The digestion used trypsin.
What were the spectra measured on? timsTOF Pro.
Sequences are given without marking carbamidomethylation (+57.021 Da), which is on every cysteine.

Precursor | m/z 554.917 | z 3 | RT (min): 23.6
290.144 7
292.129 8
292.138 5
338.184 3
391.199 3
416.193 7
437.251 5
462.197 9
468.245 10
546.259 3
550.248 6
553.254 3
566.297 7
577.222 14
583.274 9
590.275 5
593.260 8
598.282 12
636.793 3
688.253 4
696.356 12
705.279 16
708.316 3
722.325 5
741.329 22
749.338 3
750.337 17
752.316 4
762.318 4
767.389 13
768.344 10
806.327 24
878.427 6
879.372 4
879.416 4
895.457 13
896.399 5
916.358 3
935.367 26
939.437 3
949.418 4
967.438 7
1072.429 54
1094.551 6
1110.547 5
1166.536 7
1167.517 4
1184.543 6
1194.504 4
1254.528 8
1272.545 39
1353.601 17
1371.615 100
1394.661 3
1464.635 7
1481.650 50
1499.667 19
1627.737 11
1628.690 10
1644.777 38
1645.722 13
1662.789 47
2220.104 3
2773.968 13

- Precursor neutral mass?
  The m/z less the proton mass (1.00728), all multiplied by 3, is 1661.729 Da.

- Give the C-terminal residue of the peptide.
  R (arginine).

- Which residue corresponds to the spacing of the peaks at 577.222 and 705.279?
  The difference is 128.057, which corresponds to glutamine (Q), residue mass 128.059.

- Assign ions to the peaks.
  [(290.144, "y2"), (292.129, "b2"), (338.184, "internal SIH"), (391.199, "b3"), (437.251, "internal VSIH"), (462.197, "y4"), (577.222, "y5"), (593.260, "y10(2+)"), (688.253, "y6-17"), (705.279, "y6"), (741.329, "y13-18(2+)"), (750.337, "y13(2+)"), (806.327, "y7"), (935.367, "y8"), (1072.429, "y9"), (1254.528, "y11-18"), (1272.545, "y11"), (1353.601, "y12-18"), (1371.615, "y12"), (1481.650, "y13-18"), (1499.667, "y13")]

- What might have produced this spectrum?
  YQVSIHETQDGDDR
Estimated confidence: very high, 99%

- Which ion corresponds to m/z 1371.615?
  The annotation at m/z 1371.615 is y12, which stands for the last 12 residues (VSIHETQDGDDR), charge 1+.

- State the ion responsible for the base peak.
  That peak, m/z 1371.615, is y12: the last 12 residues (VSIHETQDGDDR), charge 1+.